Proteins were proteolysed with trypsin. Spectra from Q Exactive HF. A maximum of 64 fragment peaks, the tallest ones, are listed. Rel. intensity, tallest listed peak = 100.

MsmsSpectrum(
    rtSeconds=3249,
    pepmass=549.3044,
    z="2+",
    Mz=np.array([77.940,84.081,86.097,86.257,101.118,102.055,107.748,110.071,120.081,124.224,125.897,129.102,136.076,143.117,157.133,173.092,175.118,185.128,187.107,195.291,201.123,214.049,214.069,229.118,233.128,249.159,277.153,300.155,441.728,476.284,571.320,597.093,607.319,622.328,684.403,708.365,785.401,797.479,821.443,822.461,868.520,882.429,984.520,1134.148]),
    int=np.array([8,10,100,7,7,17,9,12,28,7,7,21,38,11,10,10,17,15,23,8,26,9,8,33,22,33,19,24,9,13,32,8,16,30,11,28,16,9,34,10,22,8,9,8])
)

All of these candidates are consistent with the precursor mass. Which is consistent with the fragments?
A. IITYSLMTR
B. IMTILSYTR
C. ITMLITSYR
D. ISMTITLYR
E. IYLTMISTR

E, namely IYLTMISTR. In terms of matched b and y ions, the counts are 3 for A, 2 for B, 2 for C, 3 for D and 8 for E.

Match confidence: 0.99
Fragment assignments: immonium L/I at 86.097, immonium Y at 136.076, y7 at 821.443, a2 at 249.159, b5 at 622.328, y6 at 708.365, int. IS at 201.123, b2 at 277.153, y1 at 175.118, y5 at 607.319, y4 at 476.284, y8 at 984.520
Likely also present: VEALLPEGLR, charge 2, m/z 548.82; its peaks: b2 at 229.118, b3 at 300.155, y5 at 571.320, y6 at 684.403, y7 at 797.479, y8 at 868.520